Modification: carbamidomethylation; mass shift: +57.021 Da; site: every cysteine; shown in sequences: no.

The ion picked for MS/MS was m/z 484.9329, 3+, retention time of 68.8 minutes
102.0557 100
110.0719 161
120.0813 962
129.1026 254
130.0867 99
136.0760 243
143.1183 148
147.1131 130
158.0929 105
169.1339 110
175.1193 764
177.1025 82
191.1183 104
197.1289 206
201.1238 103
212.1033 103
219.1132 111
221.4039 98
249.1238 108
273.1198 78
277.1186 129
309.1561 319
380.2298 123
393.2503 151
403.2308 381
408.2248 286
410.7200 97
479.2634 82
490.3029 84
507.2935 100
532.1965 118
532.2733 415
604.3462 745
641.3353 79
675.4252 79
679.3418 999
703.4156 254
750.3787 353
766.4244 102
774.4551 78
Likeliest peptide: VPVPPNVAFELDR [confident]
PTMs: none
Elemental formula: C67H105N17O19
Precursor error: -0.3 ppm
Intensity explained: 78%
Bonds covered: 9 of 12
Protein: Rho guanine nucleotide exchange factor 1 (ARHGEF1, Q92888)
Neutral mass: 1451.777 Da
Explained peaks: 102.06 is immonium E | 120.08 is immonium F | 158.09 is y1-NH3 | 169.13 is a2 | 175.12 is y1 | 191.12 is internal AF-CO | 197.13 is b2 | 212.10 is internal PN | 219.11 is internal AF | 249.12 is internal FE-CO | 273.12 is y2-NH3 | 277.12 is internal FE | 309.16 is internal PPN | 393.25 is b4 | 403.23 is y3 | 408.22 is internal VPPN | 479.26 is p-NH3^3+ | 490.30 is b5 | 532.27 is y4 | 604.35 is b6 | 679.34 is y5 | 703.42 is b7 | 750.38 is y6 | 774.46 is b8

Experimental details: The sample is from Homo sapiens. The sample: material: bladder tissue; method: LC-MS/MS, Q Exactive HF. Digestion protease: trypsin. The data were collected using HCD fragmentation.